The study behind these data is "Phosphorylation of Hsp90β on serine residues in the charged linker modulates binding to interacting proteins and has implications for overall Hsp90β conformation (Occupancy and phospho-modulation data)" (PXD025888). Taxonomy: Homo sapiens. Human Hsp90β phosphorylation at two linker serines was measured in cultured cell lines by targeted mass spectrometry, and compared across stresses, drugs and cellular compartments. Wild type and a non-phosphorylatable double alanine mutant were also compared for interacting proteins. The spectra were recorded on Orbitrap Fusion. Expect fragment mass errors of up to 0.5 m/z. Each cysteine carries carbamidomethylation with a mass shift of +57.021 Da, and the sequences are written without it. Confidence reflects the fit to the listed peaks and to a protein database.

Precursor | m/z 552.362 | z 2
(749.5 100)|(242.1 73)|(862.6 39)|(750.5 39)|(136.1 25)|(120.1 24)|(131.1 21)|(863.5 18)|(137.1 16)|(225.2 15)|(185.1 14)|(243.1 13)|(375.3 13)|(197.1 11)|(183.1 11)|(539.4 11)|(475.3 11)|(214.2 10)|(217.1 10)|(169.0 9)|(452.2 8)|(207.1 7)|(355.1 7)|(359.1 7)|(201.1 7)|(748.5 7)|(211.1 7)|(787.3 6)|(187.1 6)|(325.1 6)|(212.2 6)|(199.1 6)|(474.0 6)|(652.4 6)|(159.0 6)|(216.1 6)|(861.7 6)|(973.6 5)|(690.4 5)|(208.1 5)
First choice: IQLPIIQLR[Label:13C(6)15N(4)]
Confidence in the match: almost certain, 99%
Mods: a heavy SILAC label on R9
Elemental formula: C45[13C]6H92N10[15N]4O12
Calculated mass: 1102.7102 Da
Bonds covered: 5 of 8
Protein match: Inhibitor of nuclear factor kappa-B kinase subunit alpha (CHUK, O15111)
Organism: Homo sapiens
Assigned peaks: 185.1 (y1), 214.2 (a2), 225.2 (b2-NH3), 242.1 (b2), 355.1 (b3), 375.3 (y6²⁺), 452.2 (b4), 539.4 (y4), 652.4 (y5), 749.5 (y6), 750.5 (y6 M+1), 862.6 (y7), 863.5 (y7 M+1), 973.6 (y8-NH3)